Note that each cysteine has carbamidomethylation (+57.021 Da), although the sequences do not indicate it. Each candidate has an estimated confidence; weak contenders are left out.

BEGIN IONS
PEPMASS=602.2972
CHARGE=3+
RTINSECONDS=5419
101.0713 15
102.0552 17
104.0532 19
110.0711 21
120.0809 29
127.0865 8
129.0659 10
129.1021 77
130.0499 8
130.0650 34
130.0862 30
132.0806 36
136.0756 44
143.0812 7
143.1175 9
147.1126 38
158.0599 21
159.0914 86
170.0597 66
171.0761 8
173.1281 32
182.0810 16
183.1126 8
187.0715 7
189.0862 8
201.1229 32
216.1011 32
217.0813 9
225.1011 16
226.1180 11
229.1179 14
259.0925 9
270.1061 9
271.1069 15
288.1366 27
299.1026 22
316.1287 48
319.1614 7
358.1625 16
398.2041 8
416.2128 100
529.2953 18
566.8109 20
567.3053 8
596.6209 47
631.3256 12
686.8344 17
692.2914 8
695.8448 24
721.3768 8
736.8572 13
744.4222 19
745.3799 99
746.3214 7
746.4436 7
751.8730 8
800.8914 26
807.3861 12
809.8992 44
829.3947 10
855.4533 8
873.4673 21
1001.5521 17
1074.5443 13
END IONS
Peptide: WEVEEMKESKLPGDK, 99%
Chemical formula: C79H125N19O27S | Theoretical neutral mass: 1803.8713 Da | Backbone bonds with an ion: 11 of 14 | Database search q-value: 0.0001 | Protein: Calnexin (CANX, P27824) | Residues: 104-118 | Taxon: Homo sapiens | Neutral mass: 1803.870 Da | Order not shown by the fragments: E5-M6, S9-K10, G13-D14
Interpreted peaks: 102.0552 is imm. E, 104.0532 is imm. M, 129.1021 is y1-H2O+, 130.0862 is y1-NH3+, 147.1126 is y1+, 159.0914 is imm. W, 189.0862 is ES-CO internal, 201.1229 is EV-CO internal, 217.0813 is ES internal, 229.1179 is EV internal, 259.0925 is EE internal, 270.1061 is PGD internal, 288.1366 is a2+, 316.1287 is b2+, 319.1614 is y3+, 358.1625 is EVE internal, 398.2041 is y4-H2O+, 416.2128 is y4+, 529.2953 is y5+, 596.6209 is prec-NH3+++, 631.3256 is y11++, 695.8448 is y12++, 744.4222 is y7+, 745.3799 is y13++, 800.8914 is y14-H2O++, 809.8992 is y14++, 855.4533 is y8-H2O+, 873.4673 is y8+, 1001.5521 is y9+

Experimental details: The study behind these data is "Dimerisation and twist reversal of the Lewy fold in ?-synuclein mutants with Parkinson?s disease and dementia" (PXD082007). In terms of species, the sample is from Homo sapiens. Experimental condition: material: brain; extract: sarkosyl-insoluble fraction; method: label-free LC-MS/MS, Q Exactive Plus. Protein digestion was performed with trypsin. Fragmented using HCD.